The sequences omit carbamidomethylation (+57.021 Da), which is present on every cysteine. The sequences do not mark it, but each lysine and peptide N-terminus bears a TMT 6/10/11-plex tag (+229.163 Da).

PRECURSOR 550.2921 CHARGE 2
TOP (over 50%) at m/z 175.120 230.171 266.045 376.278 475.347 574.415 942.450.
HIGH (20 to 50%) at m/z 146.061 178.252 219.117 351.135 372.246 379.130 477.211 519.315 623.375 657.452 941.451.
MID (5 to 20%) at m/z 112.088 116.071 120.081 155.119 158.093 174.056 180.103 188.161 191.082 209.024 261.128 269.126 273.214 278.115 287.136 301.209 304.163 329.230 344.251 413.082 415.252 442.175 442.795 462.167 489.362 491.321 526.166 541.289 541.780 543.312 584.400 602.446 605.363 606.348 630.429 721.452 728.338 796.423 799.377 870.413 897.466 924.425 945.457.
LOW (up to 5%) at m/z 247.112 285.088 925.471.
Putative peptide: AAFSW(+3.99)ER - very likely, 90%
PTMs: oxidation to kynurenine on W5; Formula: C47[13C]4H75N12[15N]O14; Monoisotopic mass: 1098.5661 Da; Share of listed intensity explained: 30%; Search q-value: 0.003; Species: Desulfitobacterium hafniense
Fragment matches: 230.171 = tag ion, 175.120 = y1, 519.315 = b3, 372.246 = b2, 477.211 = y3-NH3, 301.209 = b1, 606.348 = b4, 799.377 = y6, 796.423 = b5, 120.081 = immonium F, 273.214 = a1, 158.093 = y1-NH3, 344.251 = a2, 491.321 = a3, 897.466 = a6, 728.338 = y5, 112.088 = immonium R-NH3, 287.136 = y2-NH3, 541.289 = precursor-H2O^2, 304.163 = y2, 541.780 = precursor-NH3^2, 925.471 = b6

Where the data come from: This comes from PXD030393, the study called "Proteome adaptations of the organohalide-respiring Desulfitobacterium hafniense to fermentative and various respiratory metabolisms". The origin of the sample is Desulfitobacterium hafniense DCB-2. Enzyme: trypsin. Run on Orbitrap Fusion Lumos, fragmented with HCD.